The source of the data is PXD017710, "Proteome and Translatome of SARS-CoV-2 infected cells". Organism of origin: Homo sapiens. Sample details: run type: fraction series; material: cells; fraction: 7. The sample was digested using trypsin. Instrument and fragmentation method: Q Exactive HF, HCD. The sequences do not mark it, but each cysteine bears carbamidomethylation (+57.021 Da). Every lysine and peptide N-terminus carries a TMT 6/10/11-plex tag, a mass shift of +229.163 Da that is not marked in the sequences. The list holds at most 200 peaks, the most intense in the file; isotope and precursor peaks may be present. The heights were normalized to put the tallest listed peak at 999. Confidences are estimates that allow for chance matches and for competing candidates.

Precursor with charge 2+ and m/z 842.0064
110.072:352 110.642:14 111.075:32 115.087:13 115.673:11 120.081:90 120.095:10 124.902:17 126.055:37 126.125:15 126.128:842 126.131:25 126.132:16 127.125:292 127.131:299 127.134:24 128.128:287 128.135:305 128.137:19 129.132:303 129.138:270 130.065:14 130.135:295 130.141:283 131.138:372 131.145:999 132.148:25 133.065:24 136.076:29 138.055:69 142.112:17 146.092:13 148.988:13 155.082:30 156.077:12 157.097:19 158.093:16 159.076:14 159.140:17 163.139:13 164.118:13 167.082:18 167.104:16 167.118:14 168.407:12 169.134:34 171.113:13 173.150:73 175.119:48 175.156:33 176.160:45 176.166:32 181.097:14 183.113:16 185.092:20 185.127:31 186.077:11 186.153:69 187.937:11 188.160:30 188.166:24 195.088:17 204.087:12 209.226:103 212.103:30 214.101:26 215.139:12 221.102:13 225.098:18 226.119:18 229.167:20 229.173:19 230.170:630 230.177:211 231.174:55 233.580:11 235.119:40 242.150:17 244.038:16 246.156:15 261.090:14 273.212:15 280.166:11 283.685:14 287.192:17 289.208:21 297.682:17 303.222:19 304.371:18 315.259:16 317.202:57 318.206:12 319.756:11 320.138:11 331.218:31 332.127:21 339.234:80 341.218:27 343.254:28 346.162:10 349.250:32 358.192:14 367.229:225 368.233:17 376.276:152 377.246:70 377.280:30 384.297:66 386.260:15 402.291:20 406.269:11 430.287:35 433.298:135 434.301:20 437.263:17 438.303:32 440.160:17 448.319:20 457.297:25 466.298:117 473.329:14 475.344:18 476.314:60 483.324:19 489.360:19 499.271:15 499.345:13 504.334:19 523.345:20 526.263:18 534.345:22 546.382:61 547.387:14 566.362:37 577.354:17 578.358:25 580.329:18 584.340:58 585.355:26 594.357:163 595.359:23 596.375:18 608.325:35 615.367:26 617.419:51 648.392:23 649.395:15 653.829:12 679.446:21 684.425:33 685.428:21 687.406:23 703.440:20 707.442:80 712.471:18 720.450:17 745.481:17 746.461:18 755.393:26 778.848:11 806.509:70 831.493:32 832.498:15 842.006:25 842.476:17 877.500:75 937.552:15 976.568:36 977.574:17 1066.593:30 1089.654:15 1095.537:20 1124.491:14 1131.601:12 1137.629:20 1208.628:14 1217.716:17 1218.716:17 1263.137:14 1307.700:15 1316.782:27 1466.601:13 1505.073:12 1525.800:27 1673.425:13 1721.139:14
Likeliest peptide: HVQLVMEAIGK
Reliability: secure, 99%
Elemental formula: C70[13C]8H133N17[15N]2O19S | Calculated mass: 1681.9955 Da | Mass error: +1.6 ppm | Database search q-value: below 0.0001 | Source protein: RRP12-like protein (RRP12, Q5JTH9) | Position in protein: 981-991 | Measured neutral mass: 1681.998 Da | Stretches of unproven order: none
Fragment ions: y1 at 376.276, y2 at 433.298, y3 at 546.382, y4 at 617.419, y5 at 746.461, y6 at 877.500, y7 at 976.568, y8 at 1089.654, y9 at 1217.716, y10 at 1316.782, b1 at 367.229, b2 at 466.298, b3 at 594.357, b4 at 707.442, b5 at 806.509, b6 at 937.552, b7 at 1066.593, b8 at 1137.629, a1 at 339.234, a2 at 438.303, a3 at 566.362, a4 at 679.446, prec(2+) at 842.006, internal-AIG at 242.150, internal-MEA at 332.127, internal-VQL at 341.218, imm H at 110.072, cleaved tag at 230.170, reporter at 126.125, reporter at 126.128, reporter at 126.131, reporter at 126.132, reporter at 127.125, reporter at 127.131, reporter at 127.134, reporter at 128.128, reporter at 128.135, reporter at 128.137, reporter at 129.132, reporter at 129.138, reporter at 130.135, reporter at 130.141, reporter at 131.138, reporter at 131.145, imm H+i at 111.075, reporter+i at 132.148, cleaved tag+i at 231.174, b1+i at 368.233, y1+i at 377.280, y2+i at 434.301, y3+i at 547.387, b3+i at 595.359, y7+i at 977.574, y9+i at 1218.716